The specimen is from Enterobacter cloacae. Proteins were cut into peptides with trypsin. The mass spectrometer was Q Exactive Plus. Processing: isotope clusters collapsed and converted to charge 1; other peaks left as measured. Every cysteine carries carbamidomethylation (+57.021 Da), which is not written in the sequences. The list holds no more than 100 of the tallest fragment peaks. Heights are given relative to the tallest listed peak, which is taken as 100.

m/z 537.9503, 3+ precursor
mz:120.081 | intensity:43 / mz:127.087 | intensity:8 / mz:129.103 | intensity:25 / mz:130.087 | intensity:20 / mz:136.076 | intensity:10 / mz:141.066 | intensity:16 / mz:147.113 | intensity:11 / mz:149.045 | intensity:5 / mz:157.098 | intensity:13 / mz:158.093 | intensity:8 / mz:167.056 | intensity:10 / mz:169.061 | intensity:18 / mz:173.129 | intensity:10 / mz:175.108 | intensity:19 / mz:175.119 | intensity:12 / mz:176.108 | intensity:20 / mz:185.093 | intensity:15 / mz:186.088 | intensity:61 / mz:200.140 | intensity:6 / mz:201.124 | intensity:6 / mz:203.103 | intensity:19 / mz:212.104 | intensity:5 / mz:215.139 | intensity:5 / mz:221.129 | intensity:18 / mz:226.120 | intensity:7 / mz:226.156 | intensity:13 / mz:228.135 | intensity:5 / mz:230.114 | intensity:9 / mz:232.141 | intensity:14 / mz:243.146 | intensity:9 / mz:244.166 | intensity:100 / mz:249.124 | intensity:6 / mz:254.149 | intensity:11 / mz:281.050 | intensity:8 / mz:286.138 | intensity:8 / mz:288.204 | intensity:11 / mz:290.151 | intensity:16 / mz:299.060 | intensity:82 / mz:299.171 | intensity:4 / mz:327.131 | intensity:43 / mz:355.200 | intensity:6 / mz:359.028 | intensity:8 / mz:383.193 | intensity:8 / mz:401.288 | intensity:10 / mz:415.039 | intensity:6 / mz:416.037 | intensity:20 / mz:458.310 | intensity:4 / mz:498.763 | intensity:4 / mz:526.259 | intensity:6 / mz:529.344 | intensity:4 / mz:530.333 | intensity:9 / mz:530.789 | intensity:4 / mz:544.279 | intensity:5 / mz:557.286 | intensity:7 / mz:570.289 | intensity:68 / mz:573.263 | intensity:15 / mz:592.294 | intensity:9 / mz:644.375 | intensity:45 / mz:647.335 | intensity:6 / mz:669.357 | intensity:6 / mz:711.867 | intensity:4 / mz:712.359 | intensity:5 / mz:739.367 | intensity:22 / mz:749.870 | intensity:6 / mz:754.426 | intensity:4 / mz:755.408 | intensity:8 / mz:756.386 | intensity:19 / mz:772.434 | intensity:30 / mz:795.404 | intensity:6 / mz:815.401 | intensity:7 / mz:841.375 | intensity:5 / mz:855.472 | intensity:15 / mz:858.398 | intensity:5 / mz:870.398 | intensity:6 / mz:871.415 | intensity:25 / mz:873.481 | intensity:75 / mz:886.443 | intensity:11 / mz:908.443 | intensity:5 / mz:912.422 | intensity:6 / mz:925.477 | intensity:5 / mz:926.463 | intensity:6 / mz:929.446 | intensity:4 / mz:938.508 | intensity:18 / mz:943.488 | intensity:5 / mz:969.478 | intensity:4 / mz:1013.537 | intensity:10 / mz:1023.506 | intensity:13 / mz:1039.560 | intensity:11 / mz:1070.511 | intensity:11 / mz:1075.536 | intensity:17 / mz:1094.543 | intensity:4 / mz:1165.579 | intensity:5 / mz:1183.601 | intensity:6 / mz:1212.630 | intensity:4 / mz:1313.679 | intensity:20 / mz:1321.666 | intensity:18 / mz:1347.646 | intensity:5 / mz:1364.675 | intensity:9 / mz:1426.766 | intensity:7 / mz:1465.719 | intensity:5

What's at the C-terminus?
Lysine (K).

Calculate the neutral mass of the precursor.
Result 1610.829 Da; calc: (m/z − 1.00728) × 3.

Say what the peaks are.
mz,ion
244.17,y2
570.29,y5
186.09,b2
327.13,internal PND
129.10,y1-H2O
871.42,y8
739.37,y7-NH3
130.09,y1-NH3
1313.68,y12
756.39,y7
169.06,b2-NH3
226.16,y2-H2O
147.11,y1
158.09,a2
383.19,b4-NH3
1426.77,y13
557.29,y10^2
669.36,y6
926.46,b9-NH3
1465.72,b14
943.49,b9
925.48,b9-H2O
299.17,b3
1212.63,y11

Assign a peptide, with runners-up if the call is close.
ANITVNKN[Deamidated]SVPNDPK
Confidence: probable, 95%